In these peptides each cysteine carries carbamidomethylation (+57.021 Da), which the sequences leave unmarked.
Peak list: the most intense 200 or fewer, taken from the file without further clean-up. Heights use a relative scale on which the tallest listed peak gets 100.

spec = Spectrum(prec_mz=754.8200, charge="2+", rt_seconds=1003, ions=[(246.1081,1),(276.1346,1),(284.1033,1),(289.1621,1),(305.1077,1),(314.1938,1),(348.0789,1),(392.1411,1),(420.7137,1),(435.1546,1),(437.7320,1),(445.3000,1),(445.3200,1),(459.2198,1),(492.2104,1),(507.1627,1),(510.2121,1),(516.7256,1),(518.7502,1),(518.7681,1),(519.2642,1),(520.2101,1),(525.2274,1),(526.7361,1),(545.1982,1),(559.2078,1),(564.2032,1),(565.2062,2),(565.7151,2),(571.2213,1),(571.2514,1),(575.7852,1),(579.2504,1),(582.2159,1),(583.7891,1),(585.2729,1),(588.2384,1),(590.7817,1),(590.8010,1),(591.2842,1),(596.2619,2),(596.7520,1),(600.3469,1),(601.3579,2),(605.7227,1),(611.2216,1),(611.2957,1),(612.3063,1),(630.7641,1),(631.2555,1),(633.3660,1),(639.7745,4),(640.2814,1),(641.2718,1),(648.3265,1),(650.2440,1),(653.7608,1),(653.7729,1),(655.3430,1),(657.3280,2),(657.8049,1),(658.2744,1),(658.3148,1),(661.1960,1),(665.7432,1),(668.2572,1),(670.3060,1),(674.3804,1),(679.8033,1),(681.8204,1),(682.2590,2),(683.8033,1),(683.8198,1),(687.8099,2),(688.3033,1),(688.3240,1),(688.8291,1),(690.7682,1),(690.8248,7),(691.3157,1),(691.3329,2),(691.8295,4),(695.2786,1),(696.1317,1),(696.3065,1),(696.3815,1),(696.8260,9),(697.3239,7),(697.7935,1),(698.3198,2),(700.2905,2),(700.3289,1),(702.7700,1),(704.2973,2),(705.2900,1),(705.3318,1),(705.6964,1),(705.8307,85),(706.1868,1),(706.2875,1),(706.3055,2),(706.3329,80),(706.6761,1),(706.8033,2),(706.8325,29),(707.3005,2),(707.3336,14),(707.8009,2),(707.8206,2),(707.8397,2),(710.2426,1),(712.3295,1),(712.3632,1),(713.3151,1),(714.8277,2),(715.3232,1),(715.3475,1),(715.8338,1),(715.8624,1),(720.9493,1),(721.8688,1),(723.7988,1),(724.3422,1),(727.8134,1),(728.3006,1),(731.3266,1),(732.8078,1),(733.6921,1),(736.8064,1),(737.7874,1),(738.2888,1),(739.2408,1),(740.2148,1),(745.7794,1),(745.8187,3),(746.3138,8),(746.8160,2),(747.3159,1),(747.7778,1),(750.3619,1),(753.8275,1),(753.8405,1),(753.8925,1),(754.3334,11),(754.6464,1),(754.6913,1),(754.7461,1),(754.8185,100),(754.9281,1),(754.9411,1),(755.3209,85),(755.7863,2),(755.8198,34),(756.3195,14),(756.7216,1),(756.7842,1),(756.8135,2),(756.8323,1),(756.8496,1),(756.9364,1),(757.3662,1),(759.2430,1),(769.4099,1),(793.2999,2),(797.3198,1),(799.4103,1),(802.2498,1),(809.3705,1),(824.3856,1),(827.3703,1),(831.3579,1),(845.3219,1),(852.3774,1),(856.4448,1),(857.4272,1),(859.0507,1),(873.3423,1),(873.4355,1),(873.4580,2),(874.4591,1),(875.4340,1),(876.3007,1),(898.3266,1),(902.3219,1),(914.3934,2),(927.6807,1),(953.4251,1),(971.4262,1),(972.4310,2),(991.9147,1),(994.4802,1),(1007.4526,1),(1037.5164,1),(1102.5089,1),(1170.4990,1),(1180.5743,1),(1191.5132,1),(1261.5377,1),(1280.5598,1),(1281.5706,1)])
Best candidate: TESGYGSESS(+79.97)LRR
P(correct): 0.45
Competing matches: TESGYGSES(+79.97)SLRR (0.45); TESGYGS(+79.97)ESSLRR (0.10)
Localization is not certain.
Species: Homo sapiens
What each peak is for the first candidate:
  314.1938 y2-NH3
  518.7681 y9-H3PO4++
  520.2101 b5-H2O
  590.7817 y11-H3PO4++
  591.2842 y11-H3PO4++ 13C
  596.2619 y10++
  600.3469 y5-H3PO4
  611.2957 y4
  630.7641 y11-H2O++
  631.2555 y11-NH3++
  639.7745 y11++
  640.2814 y11++ 13C
  682.2590 b7
  695.2786 y12-H2O++
  704.2973 y12++
  705.8307 prec-H3PO4++
  745.8187 prec-H2O++
  746.3138 prec-NH3++
  746.8160 prec-NH3++ 13C
  747.3159 prec-NH3++ 13C2
  754.8185 prec++
  755.3209 prec++ 13C
  755.8198 prec++ 13C2
  756.3195 prec++ 13C3
  793.2999 b8-H2O
  809.3705 y6-H2O
  827.3703 y6
  873.4580 y8-H3PO4
  874.4591 y8-H3PO4 13C
  898.3266 b9
  914.3934 y7
  953.4251 y8-H2O
  971.4262 y8
  1180.5743 y11-H3PO4
  1191.5132 y10
  1261.5377 y11-NH3

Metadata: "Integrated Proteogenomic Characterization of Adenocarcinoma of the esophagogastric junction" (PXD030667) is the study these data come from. The biological material was derived from Homo sapiens. The sample was digested using trypsin. Source instrument: autoflex.